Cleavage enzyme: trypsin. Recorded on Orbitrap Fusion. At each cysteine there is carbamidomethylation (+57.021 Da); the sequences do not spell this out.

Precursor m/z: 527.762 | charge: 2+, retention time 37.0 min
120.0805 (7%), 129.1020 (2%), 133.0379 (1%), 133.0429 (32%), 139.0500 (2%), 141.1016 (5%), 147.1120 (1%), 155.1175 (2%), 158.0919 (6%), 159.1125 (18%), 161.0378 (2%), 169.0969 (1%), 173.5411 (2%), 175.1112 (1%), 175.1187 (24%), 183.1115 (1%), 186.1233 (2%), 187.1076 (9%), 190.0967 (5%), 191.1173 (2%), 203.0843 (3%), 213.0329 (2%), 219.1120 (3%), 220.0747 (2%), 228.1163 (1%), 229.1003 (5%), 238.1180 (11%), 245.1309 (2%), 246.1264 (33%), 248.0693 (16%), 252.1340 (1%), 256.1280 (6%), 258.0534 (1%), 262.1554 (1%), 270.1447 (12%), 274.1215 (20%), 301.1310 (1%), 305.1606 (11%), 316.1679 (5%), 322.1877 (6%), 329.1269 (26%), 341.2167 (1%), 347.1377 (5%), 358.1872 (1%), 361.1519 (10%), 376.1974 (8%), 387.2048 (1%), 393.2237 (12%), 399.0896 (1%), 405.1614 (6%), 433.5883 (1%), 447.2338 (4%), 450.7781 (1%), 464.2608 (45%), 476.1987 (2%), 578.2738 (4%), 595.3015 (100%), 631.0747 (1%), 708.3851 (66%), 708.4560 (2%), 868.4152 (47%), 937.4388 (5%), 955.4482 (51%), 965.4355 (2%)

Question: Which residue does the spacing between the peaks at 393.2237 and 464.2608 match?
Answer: It works out to 71.0371, which fits alanine (A) (residue mass 71.0371).

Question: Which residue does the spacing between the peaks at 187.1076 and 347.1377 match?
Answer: Observed difference: 160.0301. Matching residue: cysteine (C) with carbamidomethylation. Residue mass: 160.0306.

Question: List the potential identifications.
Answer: VSCLMAAFR [secure]

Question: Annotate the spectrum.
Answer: 175.1187 y1 | 322.1877 y2 | 393.2237 y3 | 464.2608 y4 | 595.3015 y5 | 708.3851 y6 | 868.4152 y7 | 955.4482 y8 | 187.1076 b2 | 347.1377 b3 | 158.0919 y1-NH3 | 305.1606 y2-NH3 | 376.1974 y3-NH3 | 447.2338 y4-NH3 | 578.2738 y5-NH3 | 937.4388 y8-H2O | 169.0969 b2-H2O | 329.1269 b3-H2O | 159.1125 a2 | 191.1173 internal-AF-CO | 203.0843 internal-MA | 219.1120 internal-AF | 220.0747 internal-SC-CO | 245.1309 internal-LM | 246.1264 internal-CL-CO | 248.0693 internal-SC | 274.1215 internal-CL | 316.1679 internal-LMA | 361.1519 internal-SCL | 387.2048 internal-LMAA | 405.1614 internal-CLM | 476.1987 internal-CLMA | 120.0805 imm. F | 133.0429 imm. C(cam)

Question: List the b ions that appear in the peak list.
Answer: b2 and b3.

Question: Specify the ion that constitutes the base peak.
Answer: For m/z 595.3015, the assignment is y5: the last 5 residues (MAAFR), charge 1+.

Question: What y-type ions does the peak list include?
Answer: y1, y2, y3, y4, y5, y6, y7 and y8.